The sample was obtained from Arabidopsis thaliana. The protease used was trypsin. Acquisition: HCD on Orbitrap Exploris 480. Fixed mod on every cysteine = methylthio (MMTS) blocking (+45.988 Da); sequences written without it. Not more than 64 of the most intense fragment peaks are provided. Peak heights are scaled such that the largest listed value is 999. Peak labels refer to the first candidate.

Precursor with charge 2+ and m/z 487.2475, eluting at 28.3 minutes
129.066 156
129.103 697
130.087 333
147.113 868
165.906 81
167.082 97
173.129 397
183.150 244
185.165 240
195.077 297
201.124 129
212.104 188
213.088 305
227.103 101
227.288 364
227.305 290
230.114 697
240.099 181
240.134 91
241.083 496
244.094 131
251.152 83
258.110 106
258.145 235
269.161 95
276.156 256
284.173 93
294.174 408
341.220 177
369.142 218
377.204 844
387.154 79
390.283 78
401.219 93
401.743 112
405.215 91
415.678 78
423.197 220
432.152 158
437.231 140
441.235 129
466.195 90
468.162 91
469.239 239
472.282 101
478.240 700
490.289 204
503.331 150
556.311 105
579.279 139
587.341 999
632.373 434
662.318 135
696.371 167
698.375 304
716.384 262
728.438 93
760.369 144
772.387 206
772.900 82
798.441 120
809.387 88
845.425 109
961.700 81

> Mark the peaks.
y1-H2O = 129.10, y1-NH3 = 130.09, y1 = 147.11, internal-EP = 227.10, a2 = 230.11, b2-H2O = 240.10, b2-NH3 = 241.08, b2 = 258.11, y2-H2O = 258.15, y2 = 276.16, y5^2 = 294.17, b3-H2O = 369.14, y3 = 377.20, b3 = 387.15, internal-EPIT = 441.24, b4-H2O = 466.20, y4-H2O = 472.28, p-H2O^2 = 478.24, y4 = 490.29, b5-H2O = 579.28, y5 = 587.34, y6-H2O = 698.38, y6 = 716.38, y7 = 845.43

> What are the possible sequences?
QEEPITEK
Confidence: 99%

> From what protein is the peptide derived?
Neurofilament protein-like protein (At3g05900, F4J9K9), residues 592 to 599 (shared; other genes: 2).